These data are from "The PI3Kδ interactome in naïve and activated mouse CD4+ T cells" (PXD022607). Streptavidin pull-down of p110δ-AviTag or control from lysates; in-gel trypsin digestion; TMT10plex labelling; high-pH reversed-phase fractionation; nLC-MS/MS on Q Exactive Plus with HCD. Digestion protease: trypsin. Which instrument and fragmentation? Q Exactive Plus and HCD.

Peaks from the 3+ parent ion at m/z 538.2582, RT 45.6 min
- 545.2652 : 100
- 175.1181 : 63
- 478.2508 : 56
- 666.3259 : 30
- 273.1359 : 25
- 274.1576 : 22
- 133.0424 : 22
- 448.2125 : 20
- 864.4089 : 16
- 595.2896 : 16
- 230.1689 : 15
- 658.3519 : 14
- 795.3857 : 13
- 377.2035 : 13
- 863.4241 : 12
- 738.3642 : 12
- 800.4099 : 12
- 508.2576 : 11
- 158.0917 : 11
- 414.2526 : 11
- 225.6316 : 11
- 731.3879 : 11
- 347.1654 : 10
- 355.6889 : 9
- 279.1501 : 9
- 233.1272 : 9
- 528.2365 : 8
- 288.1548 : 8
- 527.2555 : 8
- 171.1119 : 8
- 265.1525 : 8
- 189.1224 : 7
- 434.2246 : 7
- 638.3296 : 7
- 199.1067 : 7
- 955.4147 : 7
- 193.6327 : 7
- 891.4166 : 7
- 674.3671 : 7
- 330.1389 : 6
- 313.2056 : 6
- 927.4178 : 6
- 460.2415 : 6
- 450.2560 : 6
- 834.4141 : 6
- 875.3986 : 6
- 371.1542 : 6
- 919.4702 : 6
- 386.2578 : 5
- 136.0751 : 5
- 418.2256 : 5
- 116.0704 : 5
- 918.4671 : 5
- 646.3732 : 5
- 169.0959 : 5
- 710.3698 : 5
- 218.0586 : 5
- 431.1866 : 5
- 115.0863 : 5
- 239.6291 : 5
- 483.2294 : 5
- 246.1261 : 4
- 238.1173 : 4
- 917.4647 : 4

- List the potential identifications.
    [TMT6plex]-M[Oxidation]TPYGC[Carbamidomethyl]LPTGDR (high)

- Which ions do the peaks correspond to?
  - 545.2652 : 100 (y_5)
- 175.1181 : 63 (y_1)
- 478.2508 : 56 (b_2)
- 666.3259 : 30 (none)
- 273.1359 : 25 (y_5++)
- 274.1576 : 22 (none)
- 133.0424 : 22 (Imm-C(cam))
- 448.2125 : 20 (y_4)
- 864.4089 : 16 (none)
- 595.2896 : 16 (none)
- 230.1689 : 15 (intact tag)
- 658.3519 : 14 (y_6)
- 795.3857 : 13 (b_5)
- 377.2035 : 13 (b_1)
- 863.4241 : 12 (none)
- 738.3642 : 12 (b_4)
- 800.4099 : 12 (none)
- 508.2576 : 11 (none)
- 158.0917 : 11 (y_1-NH3)
- 414.2526 : 11 (b_2-CH4SO)
- 225.6316 : 11 (none)
- 731.3879 : 11 (b_5-CH4SO)
- 347.1654 : 10 (y_3)
- 355.6889 : 9 (none)
- 279.1501 : 9 (none)
- 233.1272 : 9 (none)
- 528.2365 : 8 (y_5-NH3)
- 288.1548 : 8 (none)
- 527.2555 : 8 (y_5-H2O)
- 171.1119 : 8 (TP-CO internal)
- 265.1525 : 8 (none)
- 189.1224 : 7 (none)
- 434.2246 : 7 (none)
- 638.3296 : 7 (none)
- 199.1067 : 7 (TP internal)
- 955.4147 : 7 (b_6)
- 193.6327 : 7 (none)
- 891.4166 : 7 (b_6-CH4SO)
- 674.3671 : 7 (b_4-CH4SO)
- 330.1389 : 6 (y_3-NH3)
- 313.2056 : 6 (none)
- 927.4178 : 6 (a_6)
- 460.2415 : 6 (b_2-H2O)
- 450.2560 : 6 (a_2)
- 834.4141 : 6 (none)
- 875.3986 : 6 (y_8)
- 371.1542 : 6 (PTGD internal)
- 919.4702 : 6 (none)
- 386.2578 : 5 (none)
- 136.0751 : 5 (Imm-Y)
- 418.2256 : 5 (none)
- 116.0704 : 5 (none)
- 918.4671 : 5 (none)
- 646.3732 : 5 (none)
- 169.0959 : 5 (none)
- 710.3698 : 5 (a_4)
- 218.0586 : 5 (GC[Carbamidomethyl] internal)
- 431.1866 : 5 (y_4-NH3)
- 115.0863 : 5 (none)
- 239.6291 : 5 (none)
- 483.2294 : 5 (none)
- 246.1261 : 4 (none)
- 238.1173 : 4 (none)
- 917.4647 : 4 (none)

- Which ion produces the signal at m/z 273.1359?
  At m/z 273.1359: y_5++, corresponding to the last 5 residues (PTGDR), charge 2+.

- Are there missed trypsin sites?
  Missed sites: 0.